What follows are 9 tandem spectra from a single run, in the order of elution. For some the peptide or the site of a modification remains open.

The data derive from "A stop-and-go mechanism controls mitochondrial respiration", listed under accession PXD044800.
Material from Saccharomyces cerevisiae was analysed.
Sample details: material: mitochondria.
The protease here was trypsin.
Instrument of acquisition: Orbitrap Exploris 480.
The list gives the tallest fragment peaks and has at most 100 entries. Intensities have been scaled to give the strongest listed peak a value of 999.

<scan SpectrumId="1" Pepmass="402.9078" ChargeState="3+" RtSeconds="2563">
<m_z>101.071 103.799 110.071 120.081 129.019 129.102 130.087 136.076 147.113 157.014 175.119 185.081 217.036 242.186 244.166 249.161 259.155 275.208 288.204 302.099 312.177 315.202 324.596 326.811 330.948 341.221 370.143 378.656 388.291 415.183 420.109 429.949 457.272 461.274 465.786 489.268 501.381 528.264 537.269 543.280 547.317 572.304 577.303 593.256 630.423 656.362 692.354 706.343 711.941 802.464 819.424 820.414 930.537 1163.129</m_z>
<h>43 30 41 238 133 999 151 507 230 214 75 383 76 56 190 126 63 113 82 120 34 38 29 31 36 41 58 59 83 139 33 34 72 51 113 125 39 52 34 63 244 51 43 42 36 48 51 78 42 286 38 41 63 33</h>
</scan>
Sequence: LYKD[+57.0215]EIIKK - 70%; other - 30%
Precursor neutral mass: 1205.702 Da
Assignments:
ion	m/z
y1-H2O+	129.102
y1-NH3+	130.087
imm. Y	136.076
y1+	147.113
a2+	249.161
y2+	275.208
y3+	388.291
int(D[+57.0215]EI)	415.183
y7-NH3++	457.272
y7++	465.786
y4+	501.381
int(D[+57.0215]EII)	528.264
int(KD[+57.0215]EI)	543.280
y8++	547.317
b4+	577.303
int(YKD[+57.0215]E)	593.256
y5+	630.423
b5+	706.343
y6+	802.464
b6+	819.424

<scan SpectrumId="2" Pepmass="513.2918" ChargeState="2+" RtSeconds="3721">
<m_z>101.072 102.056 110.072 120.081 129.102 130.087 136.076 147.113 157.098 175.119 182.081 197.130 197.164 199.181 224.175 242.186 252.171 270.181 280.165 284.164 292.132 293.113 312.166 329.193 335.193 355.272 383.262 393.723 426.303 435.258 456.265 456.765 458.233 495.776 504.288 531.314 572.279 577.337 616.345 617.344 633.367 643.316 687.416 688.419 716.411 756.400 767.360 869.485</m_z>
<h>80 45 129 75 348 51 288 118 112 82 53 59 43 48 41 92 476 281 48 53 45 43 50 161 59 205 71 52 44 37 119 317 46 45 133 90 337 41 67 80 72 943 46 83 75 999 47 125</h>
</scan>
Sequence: [+27.9949]-KLLANEGPR - 70%; K[+27.9949]LLANEGPR - 20%
Too few site-determining ions to place the modification firmly.
Species: Saccharomyces cerevisiae
Precursor neutral mass: 1024.569 Da
Assignments, assuming the first:
ion	m/z
imm. E	102.056
a1+	129.102
b1+	157.098
y1+	175.119
a2+	242.186
b2-H2O+	252.171
b2+	270.181
y3-NH3+	312.166
y3+	329.193
a3+	355.272
b3+	383.262
y4+	458.233
p-H2O++	504.288
y5+	572.279
y6+	643.316
y7+	756.400
y8+	869.485

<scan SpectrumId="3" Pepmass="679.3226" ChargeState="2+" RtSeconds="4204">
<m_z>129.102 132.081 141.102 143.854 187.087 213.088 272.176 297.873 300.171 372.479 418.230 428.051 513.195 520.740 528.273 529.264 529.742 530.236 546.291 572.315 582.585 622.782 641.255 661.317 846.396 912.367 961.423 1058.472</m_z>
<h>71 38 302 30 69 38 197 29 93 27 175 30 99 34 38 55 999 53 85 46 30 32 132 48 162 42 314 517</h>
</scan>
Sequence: LWPN[+0.9840]GQDQPSSK - 99%
Mods: deamidation on N4
Explained intensity: 82%
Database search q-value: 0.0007
Precursor neutral mass: 1356.631 Da
Order not shown by the fragments: G5-Q6, P9-K12
Assignments:
ion	m/z
y1-H2O+	129.102
int(PN[+0.9840])	213.088
a2+	272.176
b2+	300.171
y4+	418.230
int(PN[+0.9840]GQD)	513.195
y10-H2O++	520.740
y5-H2O+	528.273
y5-NH3+	529.264
y10++	529.742
y5+	546.291
y11++	622.782
int(PN[+0.9840]GQDQ)	641.255
y6+	661.317
y8+	846.396
y9+	961.423
y10+	1058.472

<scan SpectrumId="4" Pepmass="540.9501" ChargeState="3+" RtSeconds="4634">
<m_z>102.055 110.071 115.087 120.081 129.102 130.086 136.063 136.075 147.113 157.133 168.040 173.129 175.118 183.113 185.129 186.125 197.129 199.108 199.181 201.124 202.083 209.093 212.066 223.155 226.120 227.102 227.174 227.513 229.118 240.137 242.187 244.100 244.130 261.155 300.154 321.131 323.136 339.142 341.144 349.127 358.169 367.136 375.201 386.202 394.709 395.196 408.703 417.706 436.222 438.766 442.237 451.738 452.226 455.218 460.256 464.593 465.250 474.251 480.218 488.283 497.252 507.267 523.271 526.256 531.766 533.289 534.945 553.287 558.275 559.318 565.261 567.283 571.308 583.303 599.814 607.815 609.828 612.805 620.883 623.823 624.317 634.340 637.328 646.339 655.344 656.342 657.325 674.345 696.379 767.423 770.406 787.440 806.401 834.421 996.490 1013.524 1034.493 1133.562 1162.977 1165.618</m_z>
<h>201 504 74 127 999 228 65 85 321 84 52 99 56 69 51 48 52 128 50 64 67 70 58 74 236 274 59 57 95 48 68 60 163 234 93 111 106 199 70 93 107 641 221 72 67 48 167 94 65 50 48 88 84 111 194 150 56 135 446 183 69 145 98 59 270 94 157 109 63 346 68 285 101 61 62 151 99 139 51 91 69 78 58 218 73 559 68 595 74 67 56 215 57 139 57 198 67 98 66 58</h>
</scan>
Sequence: [+27.9949]-NSHIKPELDALNNK - 85%; other - 15%
Mods: formylation on the N-terminus
Explained intensity: 70%
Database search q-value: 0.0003
Species: Saccharomyces cerevisiae
Precursor neutral mass: 1619.828 Da
Order not shown by the fragments: N1-S2, P6-E7
Assignments:
ion	m/z
imm. E	102.055
imm. H	110.071
y1-H2O+	129.102
y1-NH3+	130.086
y1+	147.113
int(AL-CO)	157.133
int(AL)	185.129
int(PE-CO)	199.108
int(LD-CO)	201.124
a2+	202.083
int(PE-H2O)	209.093
b2-H2O+	212.066
int(PE)	227.102
int(LD)	229.118
int(IK)	242.187
y2-NH3+	244.130
y2+	261.155
int(LDA)	300.154
a3+	339.142
b3-H2O+	349.127
y3-NH3+	358.169
b3+	367.136
y3+	375.201
b7-H2O++	408.703
b7++	417.706
a4+	452.226
y12+++	464.593
b8-H2O++	465.250
b8++	474.251
b4+	480.218
y4+	488.283
y9++	507.267
b9++	531.766
p-H2O+++	534.945
b10-H2O++	558.275
y5+	559.318
b10++	567.283
y10++	571.308
b11++	623.823
y6-H2O+	656.342
y6-NH3+	657.325
y6+	674.345
y12++	696.379
y7-NH3+	770.406
y7+	787.440
b7+	834.421
y9-NH3+	996.490
y9+	1013.524
b10+	1133.562

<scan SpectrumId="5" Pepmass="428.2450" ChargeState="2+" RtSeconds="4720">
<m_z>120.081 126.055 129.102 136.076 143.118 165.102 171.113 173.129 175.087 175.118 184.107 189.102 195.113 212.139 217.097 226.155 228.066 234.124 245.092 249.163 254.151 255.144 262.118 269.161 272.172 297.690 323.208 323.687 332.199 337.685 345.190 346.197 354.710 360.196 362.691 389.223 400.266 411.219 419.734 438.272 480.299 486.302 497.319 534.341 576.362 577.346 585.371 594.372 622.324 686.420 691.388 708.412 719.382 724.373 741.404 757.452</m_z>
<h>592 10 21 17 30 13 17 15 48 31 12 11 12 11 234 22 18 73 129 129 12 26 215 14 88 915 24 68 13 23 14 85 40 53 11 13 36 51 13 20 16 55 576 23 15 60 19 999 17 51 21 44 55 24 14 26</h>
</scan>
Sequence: FNPPKPR - 99%
Mods: none
Explained intensity: 80%
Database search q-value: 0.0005
Species: Saccharomyces cerevisiae
Precursor neutral mass: 854.475 Da
Specificity: one end was not made by the enzyme
Order not shown by the fragments: none
Assignments:
ion	m/z
imm. F	120.081
y1+	175.118
int(PP)	195.113
int(PK)	226.155
a2+	234.124
b2-NH3+	245.092
y4++	249.163
y2-NH3+	255.144
b2+	262.118
y2+	272.172
y5++	297.690
int(PPK)	323.208
y6-NH3++	346.197
y6++	354.710
y3+	400.266
p-NH3++	419.734
y4+	497.319
y5-NH3+	577.346
y5+	594.372
y6-NH3+	691.388
y6+	708.412

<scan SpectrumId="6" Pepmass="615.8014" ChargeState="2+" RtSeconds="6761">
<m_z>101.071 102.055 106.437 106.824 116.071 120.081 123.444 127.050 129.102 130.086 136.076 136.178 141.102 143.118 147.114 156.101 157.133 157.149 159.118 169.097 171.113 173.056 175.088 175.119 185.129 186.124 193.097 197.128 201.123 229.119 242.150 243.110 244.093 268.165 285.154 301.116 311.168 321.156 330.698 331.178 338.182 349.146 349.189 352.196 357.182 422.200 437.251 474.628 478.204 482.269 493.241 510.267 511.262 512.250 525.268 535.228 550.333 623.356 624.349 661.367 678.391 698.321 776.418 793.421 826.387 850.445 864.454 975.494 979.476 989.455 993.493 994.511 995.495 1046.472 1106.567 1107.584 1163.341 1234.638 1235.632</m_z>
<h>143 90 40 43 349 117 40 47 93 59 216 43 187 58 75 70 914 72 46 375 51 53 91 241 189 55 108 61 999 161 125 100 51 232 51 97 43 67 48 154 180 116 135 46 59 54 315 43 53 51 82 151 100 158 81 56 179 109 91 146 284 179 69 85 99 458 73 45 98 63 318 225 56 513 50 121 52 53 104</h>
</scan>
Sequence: AIGYQWYW[+15.9949]K - 90%
Mods: oxidation on W8
Explained intensity: 29%
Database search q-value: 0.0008
Species: Saccharomyces cerevisiae
Precursor neutral mass: 1229.588 Da
Order not shown by the fragments: A1-I2
Assignments:
ion	m/z
imm. Q	101.071
y1-H2O+	129.102
y1-NH3+	130.086
imm. Y	136.076
y1+	147.114
a2+	157.133
b2+	185.129
b3+	242.150
y2-H2O+	331.178
y2+	349.189
int(YQW)	478.204
y3+	512.250
int(GYQW)	535.228
y4+	698.321
y5+	826.387
y6+	989.455
y7+	1046.472

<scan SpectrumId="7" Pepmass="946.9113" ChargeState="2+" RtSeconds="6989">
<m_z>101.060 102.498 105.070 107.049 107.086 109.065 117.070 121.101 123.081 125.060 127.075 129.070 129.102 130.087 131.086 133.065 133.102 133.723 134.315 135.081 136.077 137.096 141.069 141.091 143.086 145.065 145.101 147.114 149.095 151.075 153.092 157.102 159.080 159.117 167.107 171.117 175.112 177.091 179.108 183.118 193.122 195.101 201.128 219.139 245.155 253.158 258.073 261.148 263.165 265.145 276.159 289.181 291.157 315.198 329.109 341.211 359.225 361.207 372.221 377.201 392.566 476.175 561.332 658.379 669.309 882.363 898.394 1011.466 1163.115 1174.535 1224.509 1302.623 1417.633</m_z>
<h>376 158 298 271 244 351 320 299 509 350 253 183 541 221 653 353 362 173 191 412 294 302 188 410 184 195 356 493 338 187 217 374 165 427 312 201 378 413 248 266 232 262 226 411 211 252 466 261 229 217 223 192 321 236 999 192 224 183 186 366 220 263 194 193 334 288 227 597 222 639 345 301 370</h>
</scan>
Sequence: [+27.9949]-NDAFDKYLNDYETEK - 90%
Mods: formylation on the N-terminus
Explained intensity: 31%
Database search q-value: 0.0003
Species: Saccharomyces cerevisiae
Precursor neutral mass: 1891.808 Da
Order not shown by the fragments: N1-D2, N9-D10, Y11-E12
Assignments:
ion	m/z
y1-H2O+	129.102
y1-NH3+	130.087
imm. Y	136.077
y1+	147.114
b2+	258.073
y2+	276.159
b3+	329.109
y3+	377.201
b4+	476.175
y5+	669.309
b7+	882.363
y7+	898.394
y8+	1011.466
y9+	1174.535
b10+	1224.509
y10+	1302.623
y11+	1417.633

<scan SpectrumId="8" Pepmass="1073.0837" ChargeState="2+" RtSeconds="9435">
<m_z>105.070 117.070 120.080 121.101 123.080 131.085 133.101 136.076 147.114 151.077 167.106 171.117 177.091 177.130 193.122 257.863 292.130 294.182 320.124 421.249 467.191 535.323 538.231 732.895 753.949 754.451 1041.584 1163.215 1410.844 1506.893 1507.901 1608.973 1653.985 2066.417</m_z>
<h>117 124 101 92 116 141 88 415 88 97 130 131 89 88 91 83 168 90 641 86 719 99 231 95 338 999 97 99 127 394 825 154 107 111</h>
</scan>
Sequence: [+27.9949]-GAYFATPPVQLINSLDVALK - 35%; other - 65%
Precursor neutral mass: 2144.153 Da
Assignments:
ion	m/z
imm. F	120.080
imm. Y	136.076
y1+	147.114
a3+	292.130
int(PPV)	294.182
b3+	320.124
b4+	467.191
int(PPVQL)	535.323
b5+	538.231
y14++	753.949
y14+	1506.893

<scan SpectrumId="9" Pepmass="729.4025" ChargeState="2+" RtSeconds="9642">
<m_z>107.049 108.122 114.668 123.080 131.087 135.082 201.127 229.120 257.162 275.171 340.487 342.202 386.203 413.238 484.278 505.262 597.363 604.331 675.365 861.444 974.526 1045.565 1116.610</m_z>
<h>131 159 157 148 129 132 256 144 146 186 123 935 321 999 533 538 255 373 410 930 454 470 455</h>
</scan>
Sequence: [+27.9949]-SIIAAIWAVTEQK - 90%
Mods: formylation on the N-terminus
Explained intensity: 88%
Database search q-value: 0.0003
Species: Saccharomyces cerevisiae
Precursor neutral mass: 1456.790 Da
Order not shown by the fragments: S1-I2, T10-E11, Q12-K13
Assignments:
ion	m/z
a2+	201.127
b2+	229.120
y2-H2O+	257.162
y2+	275.171
b3+	342.202
y3-H2O+	386.203
b4+	413.238
b5+	484.278
y4+	505.262
b6+	597.363
y5+	604.331
y6+	675.365
y7+	861.444
y8+	974.526
y9+	1045.565
y10+	1116.610